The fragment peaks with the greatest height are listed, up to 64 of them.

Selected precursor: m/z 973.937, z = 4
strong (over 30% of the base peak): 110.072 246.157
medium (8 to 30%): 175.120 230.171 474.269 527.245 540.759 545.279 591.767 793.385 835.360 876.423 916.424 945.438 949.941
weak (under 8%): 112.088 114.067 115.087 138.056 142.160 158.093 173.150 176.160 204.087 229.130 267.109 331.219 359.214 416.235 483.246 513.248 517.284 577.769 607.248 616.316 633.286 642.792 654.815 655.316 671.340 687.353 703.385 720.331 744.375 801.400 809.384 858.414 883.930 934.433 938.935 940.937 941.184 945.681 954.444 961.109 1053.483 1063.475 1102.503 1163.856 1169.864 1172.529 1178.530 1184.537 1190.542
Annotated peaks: 175.120: y1 | 246.157: y2 | 474.269: y4 | 809.384: y7 | 483.246: y8 2+ | 540.759: y9 2+ | 654.815: y11 2+ | 359.214: b1 | 416.235: b2 | 545.279: b3 | 616.316: b4 | 687.353: b5 | 744.375: b6 | 801.400: b7 | 916.424: b8 | 1053.483: b9 | 527.245: b9 2+ | 591.767: b10 2+ | 158.093: y1-NH3 | 229.130: y2-NH3 | 1063.475: y9-NH3 | 633.286: b11-H3PO4 2+ | 835.360: b15-H3PO4 2+ | 331.219: a1 | 517.284: a3 | 267.109: internal HE | 703.385: internal DK[+229.1629]ET | 110.072: H immonium | 112.088: R-NH3 immonium | 230.171: cleaved tag | 655.316: y11 2+ isotope
Suggested sequence: [+229.1629]-EGEAAGGDHET[+79.9663]ESTSDK[+229.1629]ETDIDDRYGDLDAR
Match confidence: toss-up, 50%
Alternative assignments: [+229.1629]-EGEAAGGDHETESTS[+79.9663]DK[+229.1629]ETDIDDRYGDLDAR - long shot, 20%; [+229.1629]-EGEAAGGDHETES[+79.9663]TSDK[+229.1629]ETDIDDRYGDLDAR - long shot, 15%; [+229.1629]-EGEAAGGDHETEST[+79.9663]SDK[+229.1629]ETDIDDRYGDLDAR - long shot, 10%
Too few site-determining ions to place the modification firmly.
Source protein: Phosphatidate cytidylyltransferase 1 (Cds1, P98191)
Taxon: Mus musculus

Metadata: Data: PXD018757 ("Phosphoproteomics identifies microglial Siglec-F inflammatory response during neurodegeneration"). The biological material was derived from Mus musculus. Digested with trypsin. Acquired with HCD fragmentation.